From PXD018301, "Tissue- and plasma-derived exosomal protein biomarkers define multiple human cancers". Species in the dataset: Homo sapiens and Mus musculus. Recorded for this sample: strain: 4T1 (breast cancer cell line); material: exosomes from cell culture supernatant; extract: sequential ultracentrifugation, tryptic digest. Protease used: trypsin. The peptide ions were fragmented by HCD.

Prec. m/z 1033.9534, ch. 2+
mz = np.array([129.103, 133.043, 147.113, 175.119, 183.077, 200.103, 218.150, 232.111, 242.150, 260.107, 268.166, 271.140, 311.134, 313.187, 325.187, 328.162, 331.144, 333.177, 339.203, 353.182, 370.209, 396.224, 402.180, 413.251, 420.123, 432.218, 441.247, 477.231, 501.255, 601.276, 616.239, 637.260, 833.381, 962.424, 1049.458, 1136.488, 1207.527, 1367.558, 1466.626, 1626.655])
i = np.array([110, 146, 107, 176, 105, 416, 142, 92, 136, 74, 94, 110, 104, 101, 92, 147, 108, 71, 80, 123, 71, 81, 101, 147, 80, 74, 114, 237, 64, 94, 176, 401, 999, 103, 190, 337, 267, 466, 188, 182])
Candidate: AQAGLC[+57.0215]VC[+57.0215]ASSEPVC[+57.0215]GSDAK
Probability: 99%
Mods: carbamidomethylation on C6, carbamidomethylation on C8 and carbamidomethylation on C15; Intensity explained: 86%; Protein match: Serine protease HTRA1 (Htra1, Q9R118); Neutral mass: 2065.892 Da; Residues whose order the peaks leave open: A1-Q2, P13-V14, G16-S17
Fragment ions: 147.113 [y_1]; 218.150 [y_2]; 333.177 [y_3]; 477.231 [y_5]; 637.260 [y_6]; 833.381 [y_8]; 962.424 [y_9]; 1049.458 [y_10]; 1136.488 [y_11]; 1207.527 [y_12]; 1367.558 [y_13]; 1466.626 [y_14]; 1626.655 [y_15]; 200.103 [b_2]; 271.140 [b_3]; 328.162 [b_4]; 441.247 [b_5]; 601.276 [b_6]; 129.103 [y_1-H2O]; 183.077 [b_2-NH3]; 311.134 [b_4-NH3]; 413.251 [a_5]; 232.111 [C[+57.0215]V-CO internal]; 242.150 [AGL internal]; 260.107 [C[+57.0215]V internal]; 331.144 [GLC[+57.0215] internal]; 370.209 [QAGL internal]; 402.180 [AGLC[+57.0215] internal]; 616.239 [PVC[+57.0215]GSD internal]; 133.043 [immonium C(cam)]